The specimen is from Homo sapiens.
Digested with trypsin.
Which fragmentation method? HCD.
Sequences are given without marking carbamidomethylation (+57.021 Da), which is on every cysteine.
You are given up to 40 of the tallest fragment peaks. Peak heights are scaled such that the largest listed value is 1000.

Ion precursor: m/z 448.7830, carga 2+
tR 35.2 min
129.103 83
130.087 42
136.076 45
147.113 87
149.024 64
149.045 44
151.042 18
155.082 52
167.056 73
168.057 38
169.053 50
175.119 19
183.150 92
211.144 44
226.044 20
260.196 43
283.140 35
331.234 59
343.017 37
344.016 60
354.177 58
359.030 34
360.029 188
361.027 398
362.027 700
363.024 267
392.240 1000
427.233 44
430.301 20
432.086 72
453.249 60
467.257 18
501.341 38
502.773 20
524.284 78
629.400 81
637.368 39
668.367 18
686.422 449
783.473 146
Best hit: LPGGAAVALK (confidence 99%)
Calculated mass: 895.5491 Da; Precursor error: +2.6 ppm; Explained intensity: 52%; Bonds covered: 8 of 9; Protein: Extracellular tyrosine-protein kinase PKDCC (PKDCC, Q504Y2); Location: 157-166; Neutral mass: 895.551 Da; Order not fixed by the main ion series: G4-A5
Peak annotations:
129.103 → y1-18
130.087 → y1-17
147.113 → y1
155.082 → internal-PG
183.150 → a2
211.144 → b2
260.196 → y2
283.140 → internal-PGGA
331.234 → y3
354.177 → internal-PGGAA
392.240 → y9^2
430.301 → y4
453.249 → internal-PGGAAV
467.257 → b6
501.341 → y5
629.400 → y7
637.368 → b8
686.422 → y8
783.473 → y9